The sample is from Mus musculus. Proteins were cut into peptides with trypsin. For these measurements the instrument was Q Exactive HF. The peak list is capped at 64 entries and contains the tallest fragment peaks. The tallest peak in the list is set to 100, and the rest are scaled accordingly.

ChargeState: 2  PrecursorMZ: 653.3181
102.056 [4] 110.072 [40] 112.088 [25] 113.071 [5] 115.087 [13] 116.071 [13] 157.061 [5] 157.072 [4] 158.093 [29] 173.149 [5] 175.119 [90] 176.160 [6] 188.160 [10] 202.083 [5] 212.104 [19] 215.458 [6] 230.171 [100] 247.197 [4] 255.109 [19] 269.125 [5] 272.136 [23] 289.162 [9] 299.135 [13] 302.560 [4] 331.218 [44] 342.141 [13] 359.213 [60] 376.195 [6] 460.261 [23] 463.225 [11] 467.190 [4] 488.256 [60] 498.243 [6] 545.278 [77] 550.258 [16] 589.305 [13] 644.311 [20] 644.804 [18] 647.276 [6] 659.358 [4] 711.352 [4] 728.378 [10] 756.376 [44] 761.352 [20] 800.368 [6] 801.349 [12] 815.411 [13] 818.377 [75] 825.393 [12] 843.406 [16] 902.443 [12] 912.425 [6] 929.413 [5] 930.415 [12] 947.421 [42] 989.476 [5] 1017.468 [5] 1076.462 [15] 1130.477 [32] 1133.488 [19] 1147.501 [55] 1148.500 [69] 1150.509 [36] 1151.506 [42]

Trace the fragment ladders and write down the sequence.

With a charge of 2+, the precursor at m/z 653.3181 amounts to 1304.622 Da as a neutral molecule.

Reading from the C-terminal end, the y series starts at water plus a proton (19.018):
y1 175.119: +156.101 = R
y2 289.162: +114.043 = N
y3 376.195: +87.033 = S
y4 463.225: +87.030 = S
y5 550.258: +87.033 = S
y7 761.352: +211.094 = maybe N + P; order not shown
y8 818.377: +57.025 = G
y9 947.421: +129.044 = E
Beyond the last y ion, up to the whole peptide (MH+): 358.21 = E with the terminal +229.16

b ions read from the N-terminal end; the starting point is a proton (1.007):
b1 359.213: +358.206 = E with the terminal +229.16
b2 488.256: +129.043 = E
b3 545.278: +57.022 = G
b5 756.376: +211.098 = maybe N + P; order not shown
b6 843.406: +87.030 = S
b8 1017.468: +174.062 = maybe S + S
From the final b ion to the full peptide (MH+, water subtracted): 270.15 = maybe N + R; order not shown

From these steps alone: (tmt)-EEG<gap 211.098>SSSNR.

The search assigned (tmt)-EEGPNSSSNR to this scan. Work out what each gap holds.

PN weighs 211.096, for the gap of 211.098.
Its calculated mass is 1304.616 Da, and the precursor gives 1304.622.

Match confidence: firm
Fragment matches: 102.056: imm. E | 112.088: imm. R-NH3 | 158.093: y1-NH3+ | 175.119: y1+ | 202.083: int. NS | 212.104: int. PN | 230.171: tag ion | 269.125: int. GPN | 272.136: y2-NH3+ | 289.162: y2+ | 299.135: int. PNS | 331.218: a1+ | 359.213: b1+ | 376.195: y3+ | 460.261: a2+ | 463.225: y4+ | 488.256: b2+ | 545.278: b3+ | 550.258: y5+ | 644.311: prec-H2O++ | 644.804: prec-NH3++ | 647.276: y6-NH3+ | 728.378: a5+ | 756.376: b5+ | 761.352: y7+ | 800.368: y8-H2O+ | 801.349: y8-NH3+ | 815.411: a6+ | 818.377: y8+ | 825.393: b6-H2O+ | 843.406: b6+ | 912.425: b7-H2O+ | 929.413: y9-H2O+ | 947.421: y9+ | 989.476: a8+ | 1017.468: b8+